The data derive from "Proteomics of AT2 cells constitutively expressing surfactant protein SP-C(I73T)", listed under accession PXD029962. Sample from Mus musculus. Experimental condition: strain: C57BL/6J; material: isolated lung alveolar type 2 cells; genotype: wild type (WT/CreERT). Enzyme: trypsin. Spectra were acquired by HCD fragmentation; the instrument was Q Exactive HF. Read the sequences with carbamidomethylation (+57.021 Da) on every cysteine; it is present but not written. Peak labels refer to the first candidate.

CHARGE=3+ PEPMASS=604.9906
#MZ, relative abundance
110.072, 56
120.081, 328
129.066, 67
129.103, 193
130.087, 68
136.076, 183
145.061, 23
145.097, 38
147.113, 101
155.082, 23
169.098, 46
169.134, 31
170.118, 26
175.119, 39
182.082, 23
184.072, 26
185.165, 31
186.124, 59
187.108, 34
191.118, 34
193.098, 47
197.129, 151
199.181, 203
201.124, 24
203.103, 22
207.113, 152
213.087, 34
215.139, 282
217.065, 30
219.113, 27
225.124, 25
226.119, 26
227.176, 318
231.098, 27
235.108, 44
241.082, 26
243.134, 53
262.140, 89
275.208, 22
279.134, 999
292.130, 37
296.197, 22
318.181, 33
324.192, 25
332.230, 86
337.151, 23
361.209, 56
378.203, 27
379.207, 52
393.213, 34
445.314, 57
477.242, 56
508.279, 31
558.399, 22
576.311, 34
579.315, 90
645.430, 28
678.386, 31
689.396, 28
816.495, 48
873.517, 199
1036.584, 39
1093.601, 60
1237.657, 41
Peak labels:
120.081: immonium F
129.103: y1-H2O
130.087: y1-NH3
136.076: immonium Y
147.113: y1
215.139: a2
225.124: b2-H2O
243.134: b2
275.208: y2
292.130: int SFG
324.192: b3-H2O
332.230: y3
445.314: y4
558.399: y5
645.430: y6
816.495: y8
873.517: y9
1036.584: y10
1093.601: y11
1237.657: y13
Top hit: EIVSFGSGYGGNSLLGKK (prob. 99%)
Modified residues: none
Formula: C81H129N21O26
Theoretical neutral mass: 1811.9418 Da
Matched intensity: 37%
Bonds covered: 12 of 17
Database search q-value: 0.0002